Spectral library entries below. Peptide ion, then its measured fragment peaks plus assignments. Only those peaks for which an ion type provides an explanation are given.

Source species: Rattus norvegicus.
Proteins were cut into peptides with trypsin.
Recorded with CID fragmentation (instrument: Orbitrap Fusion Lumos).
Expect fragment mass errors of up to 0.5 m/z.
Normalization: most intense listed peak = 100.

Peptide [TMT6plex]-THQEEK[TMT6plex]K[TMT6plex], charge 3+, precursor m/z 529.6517
331.19 4 b1
367.25 12 y2(2+)
376.24 5 y1
431.80 15 y3(2+)
468.24 3 b2
496.36 9 y4(2+)
523.73 30 precursor-H2O(3+)
560.34 10 y5(2+)
606.46 4 b6(2+)
628.98 22 y6(2+)
715.55 100 y2-H2O
725.37 6 b4
854.37 4 b5
Probability correct: 0.99